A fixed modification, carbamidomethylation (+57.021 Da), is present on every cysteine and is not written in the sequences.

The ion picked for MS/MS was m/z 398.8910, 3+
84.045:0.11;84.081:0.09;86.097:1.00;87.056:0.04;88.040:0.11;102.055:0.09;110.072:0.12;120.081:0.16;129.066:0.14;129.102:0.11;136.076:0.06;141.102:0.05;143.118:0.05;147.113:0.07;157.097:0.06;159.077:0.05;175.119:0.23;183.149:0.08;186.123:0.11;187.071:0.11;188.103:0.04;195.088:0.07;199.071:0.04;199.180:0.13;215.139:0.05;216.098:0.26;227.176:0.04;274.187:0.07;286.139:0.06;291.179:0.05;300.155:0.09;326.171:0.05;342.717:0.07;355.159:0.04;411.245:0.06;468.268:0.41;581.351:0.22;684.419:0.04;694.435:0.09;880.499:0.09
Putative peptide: TNVGELLGHVR - confident
Mods: none
Elemental formula: C51H87N17O16
Precursor error: -0.4 ppm
Explained intensity: 76%
Backbone bonds with an ion: 8 of 10
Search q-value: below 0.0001
Protein match: glutamine--tRNA ligase (GLYMA_20G117100, I1NFK8)
Taxon: Glycine max
Observed mass: 1193.651 Da
Order taken from the database: T1-N2, G4-E5
Identified fragments:
84.045:0.11 imm(E-H2O);84.081:0.09 ?;86.097:1.00 imm(L/I);87.056:0.04 imm(N);88.040:0.11 ?;102.055:0.09 imm(E);110.072:0.12 imm(H);120.081:0.16 ?;129.066:0.14 ?;129.102:0.11 internal-VG-CO;136.076:0.06 ?;141.102:0.05 ?;143.118:0.05 ?;147.113:0.07 ?;157.097:0.06 internal-VG;159.077:0.05 internal-GE-CO;175.119:0.23 y1;183.149:0.08 ?;186.123:0.11 ?;187.071:0.11 internal-GE;188.103:0.04 a2;195.088:0.07 internal-GH;199.071:0.04 b2-NH3;199.180:0.13 internal-LL-CO;215.139:0.05 ?;216.098:0.26 b2;227.176:0.04 internal-LL;274.187:0.07 y2;286.139:0.06 internal-VGE;291.179:0.05 y5^2;300.155:0.09 internal-GEL;326.171:0.05 ?;342.717:0.07 ?;355.159:0.04 b4-NH3;411.245:0.06 y3;468.268:0.41 y4;581.351:0.22 y5;684.419:0.04 ?;694.435:0.09 y6;880.499:0.09 y8

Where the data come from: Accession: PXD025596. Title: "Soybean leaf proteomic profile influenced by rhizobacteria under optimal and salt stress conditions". Sample source (organism): Glycine max. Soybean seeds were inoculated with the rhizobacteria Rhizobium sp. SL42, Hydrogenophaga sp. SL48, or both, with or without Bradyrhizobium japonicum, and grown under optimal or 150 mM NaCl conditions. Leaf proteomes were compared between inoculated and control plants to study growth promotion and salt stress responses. Sample details: material: leaf; setting: growth chamber, vermiculite; time: 28 days after planting. Proteins were digested with trypsin. Tandem mass spectra were obtained on Q Exactive HF.